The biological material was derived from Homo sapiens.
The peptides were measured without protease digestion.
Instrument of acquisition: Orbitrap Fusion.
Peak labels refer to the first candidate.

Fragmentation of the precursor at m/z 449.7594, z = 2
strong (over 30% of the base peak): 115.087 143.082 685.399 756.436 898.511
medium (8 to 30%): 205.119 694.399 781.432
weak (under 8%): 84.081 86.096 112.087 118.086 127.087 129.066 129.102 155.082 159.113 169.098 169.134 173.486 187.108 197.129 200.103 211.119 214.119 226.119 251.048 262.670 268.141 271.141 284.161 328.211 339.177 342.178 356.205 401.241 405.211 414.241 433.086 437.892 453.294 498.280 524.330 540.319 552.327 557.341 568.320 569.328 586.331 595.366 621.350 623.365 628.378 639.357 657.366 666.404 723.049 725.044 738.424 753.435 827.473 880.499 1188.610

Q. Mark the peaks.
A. 118.086 -> y1+ | 205.119 -> y2+ | 401.241 -> y4+ | 557.341 -> y5+ | 628.378 -> y6+ | 685.399 -> y7+ | 756.436 -> y8+ | 827.473 -> y9+ | 414.241 -> y9++ | 143.082 -> b2+ | 214.119 -> b3+ | 271.141 -> b4+ | 342.178 -> b5+ | 498.280 -> b6+ | 694.399 -> b8+ | 781.432 -> b9+ | 187.108 -> y2-H2O+ | 540.319 -> y5-NH3+ | 738.424 -> y8-H2O+ | 115.087 -> a2+ | 666.404 -> a8+ | 753.435 -> a9+ | 898.511 -> prec+ | 129.066 -> internal AG | 169.134 -> internal PV-CO | 197.129 -> internal PV | 200.103 -> internal AAG | 284.161 -> internal PVS | 356.205 -> internal AGAR | 112.087 -> R-NH3 immonium

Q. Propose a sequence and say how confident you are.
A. AAAGARPVSV [near certain]